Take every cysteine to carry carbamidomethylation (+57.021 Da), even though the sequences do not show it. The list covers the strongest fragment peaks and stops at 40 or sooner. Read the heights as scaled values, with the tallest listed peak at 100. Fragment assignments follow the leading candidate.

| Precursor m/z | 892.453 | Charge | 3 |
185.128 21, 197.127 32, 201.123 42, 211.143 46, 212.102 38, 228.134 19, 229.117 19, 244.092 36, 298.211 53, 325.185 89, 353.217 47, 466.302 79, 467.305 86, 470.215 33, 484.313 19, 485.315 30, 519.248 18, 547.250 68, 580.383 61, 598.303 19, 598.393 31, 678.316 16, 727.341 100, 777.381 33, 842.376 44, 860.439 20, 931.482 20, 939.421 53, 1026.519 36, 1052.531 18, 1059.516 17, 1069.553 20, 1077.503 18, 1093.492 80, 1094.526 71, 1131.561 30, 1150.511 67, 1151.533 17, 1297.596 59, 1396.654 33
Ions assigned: 598.303 is y4 | 727.341 is y5 +E | 842.376 is y6 +N[Deamidated] | 939.421 is y7 +P | 470.215 is y7++ | 1093.492 is y9 +PG | 547.250 is y9++ | 1150.511 is y10 +G | 1297.596 is y11 +F | 1396.654 is y12 +V | 1069.553 is b11 | 325.185 is b4-H2O | 1052.531 is b11-NH3 | 201.123 is internal VT | 211.143 is internal PI | 212.102 is internal NP | 228.134 is internal IN
What it could be:
1) AAVTLSSDPINPIVFGPGPN[Deamidated]EEFFR (confidence 0.90)
Modified residues: deamidation on N20
Theoretical neutral mass: 2674.3279 Da
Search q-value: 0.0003
Protein match: Uncharacterized protein (PHATRDRAFT_44488, B7FUA4)
Residues: 322-346
Neutral mass: 2674.337 Da

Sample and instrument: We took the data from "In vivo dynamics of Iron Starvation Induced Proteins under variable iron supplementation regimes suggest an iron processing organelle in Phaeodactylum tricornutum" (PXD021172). The specimen is from Phaeodactylum tricornutum. Sample details: material: cells. Protease used: trypsin. The mass spectrometer was Q Exactive Plus.